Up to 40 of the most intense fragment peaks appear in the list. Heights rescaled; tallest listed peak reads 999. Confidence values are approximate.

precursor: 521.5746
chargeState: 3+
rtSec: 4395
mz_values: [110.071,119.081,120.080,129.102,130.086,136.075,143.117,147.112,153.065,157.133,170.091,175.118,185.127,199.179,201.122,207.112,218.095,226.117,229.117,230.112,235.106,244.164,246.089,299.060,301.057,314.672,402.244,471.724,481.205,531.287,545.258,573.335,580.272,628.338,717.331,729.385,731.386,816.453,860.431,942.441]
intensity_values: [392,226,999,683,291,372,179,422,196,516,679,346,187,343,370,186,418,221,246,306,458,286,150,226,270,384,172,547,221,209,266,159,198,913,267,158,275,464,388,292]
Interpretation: NMLDFPQHVSSC(cam)K (prob. 99%)
Calculated mass: 1561.7017 Da; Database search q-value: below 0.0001; Species: Sparus aurata; Order taken from the database: N1-M2, L3-D4, P6-Q7, S10-C12
Annotation:
mz,ion
110.071,Imm-H
120.080,Imm-F
129.102,y1-H2O
130.086,y1-NH3
147.112,y1
218.095,a2
246.089,b2
471.724,y8++
481.205,y4
545.258,y9++
580.272,y5
717.331,y6
942.441,y8
Likely also present: TQFTAVADTPENLR, charge 3, m/z 521.60; its peaks: y1 175.118, b2 230.112, y3 402.244, y4 531.287, y5 628.338, y6 729.385

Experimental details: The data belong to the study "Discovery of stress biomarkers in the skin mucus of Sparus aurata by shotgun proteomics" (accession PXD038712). Species sampled: Sparus aurata. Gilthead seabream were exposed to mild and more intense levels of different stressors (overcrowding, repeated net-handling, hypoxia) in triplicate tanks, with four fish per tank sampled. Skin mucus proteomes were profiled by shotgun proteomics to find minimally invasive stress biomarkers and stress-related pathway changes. The sample: material: skin mucus; treatment: hypoxia. Protease used: trypsin. Instrument | Q Exactive.